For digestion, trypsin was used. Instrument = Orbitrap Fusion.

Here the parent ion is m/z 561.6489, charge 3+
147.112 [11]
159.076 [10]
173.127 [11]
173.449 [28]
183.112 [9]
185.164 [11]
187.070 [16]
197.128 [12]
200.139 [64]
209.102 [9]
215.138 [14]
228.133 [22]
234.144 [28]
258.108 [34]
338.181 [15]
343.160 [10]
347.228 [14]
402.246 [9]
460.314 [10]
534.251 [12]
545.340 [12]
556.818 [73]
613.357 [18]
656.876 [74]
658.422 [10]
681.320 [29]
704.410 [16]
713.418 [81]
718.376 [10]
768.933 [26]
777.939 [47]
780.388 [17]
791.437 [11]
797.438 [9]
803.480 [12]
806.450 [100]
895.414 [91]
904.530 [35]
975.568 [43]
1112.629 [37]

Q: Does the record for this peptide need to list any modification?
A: None.

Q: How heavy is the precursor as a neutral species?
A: Evaluating 3 × (m/z − 1.00728) gives 1681.925 Da.

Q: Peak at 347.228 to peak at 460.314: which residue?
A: The residue mass of leucine or isoleucine (L/I) is 113.084, which matches the gap of 113.086.

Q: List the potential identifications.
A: AGEISIHATELTLLSK, 99%

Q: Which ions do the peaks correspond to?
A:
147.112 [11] y1
159.076 [10] int. GE-CO
173.127 [11] n/a
173.449 [28] n/a
183.112 [9] n/a
185.164 [11] n/a
187.070 [16] int. GE
197.128 [12] int. LT-H2O
200.139 [64] n/a
209.102 [9] int. HA
215.138 [14] int. LT
228.133 [22] n/a
234.144 [28] y2
258.108 [34] b3
338.181 [15] int. SIH
343.160 [10] n/a
347.228 [14] y3
402.246 [9] y7^2
460.314 [10] y4
534.251 [12] n/a
545.340 [12] n/a
556.818 [73] y10^2
613.357 [18] y11^2
656.876 [74] y12^2
658.422 [10] n/a
681.320 [29] n/a
704.410 [16] y13-H2O^2
713.418 [81] y13^2
718.376 [10] n/a
768.933 [26] y14-H2O^2
777.939 [47] y14^2
780.388 [17] n/a
791.437 [11] n/a
797.438 [9] y15-H2O^2
803.480 [12] y7
806.450 [100] y15^2
895.414 [91] n/a
904.530 [35] y8
975.568 [43] y9
1112.629 [37] y10